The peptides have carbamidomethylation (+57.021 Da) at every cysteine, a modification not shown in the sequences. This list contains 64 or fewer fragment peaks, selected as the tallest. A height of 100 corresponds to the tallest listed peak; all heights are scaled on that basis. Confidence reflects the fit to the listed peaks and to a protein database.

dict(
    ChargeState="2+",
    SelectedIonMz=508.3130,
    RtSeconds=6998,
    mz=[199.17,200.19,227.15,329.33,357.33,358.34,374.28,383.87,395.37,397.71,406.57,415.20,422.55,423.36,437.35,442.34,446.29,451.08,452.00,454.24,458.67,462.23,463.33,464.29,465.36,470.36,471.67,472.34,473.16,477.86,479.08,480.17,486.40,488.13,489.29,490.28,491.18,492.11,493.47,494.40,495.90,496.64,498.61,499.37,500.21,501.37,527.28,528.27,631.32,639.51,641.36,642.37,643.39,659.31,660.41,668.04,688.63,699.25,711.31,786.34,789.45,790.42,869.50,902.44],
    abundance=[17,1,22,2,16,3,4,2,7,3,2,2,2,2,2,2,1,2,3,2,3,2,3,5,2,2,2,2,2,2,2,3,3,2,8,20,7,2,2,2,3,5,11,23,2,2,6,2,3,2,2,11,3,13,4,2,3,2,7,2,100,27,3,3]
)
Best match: LLFDGIPLK (confidence 99%)
Chemical formula: C50H82N10O12 | Matched intensity: 66% | Backbone bonds with an ion: 7 of 8 | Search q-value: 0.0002
Peak identities:
a_2: 199.17
b_2: 227.15
y_3: 357.33
y_3 iso1: 358.34
b_3: 374.28
y_7²⁺: 395.37
y_4: 470.36
b_4: 489.29
parent-H2O²⁺: 499.37
y_5: 527.28
y_6: 642.37
y_6 iso1: 643.39
b_6: 659.31
b_6 iso1: 660.41
y_7: 789.45
y_7 iso1: 790.42
b_8: 869.50
y_8: 902.44

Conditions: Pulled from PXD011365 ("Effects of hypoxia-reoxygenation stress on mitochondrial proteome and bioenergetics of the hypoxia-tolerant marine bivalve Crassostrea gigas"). Species: Magallana gigas. Conditions of this sample: material: gill mitochondria; extract: phosphoprotein-enriched mitochondrial proteins. The sample was digested using trypsin. MS2 fragmentation method: CID. The fragment scans are low resolution (about ±0.5 m/z).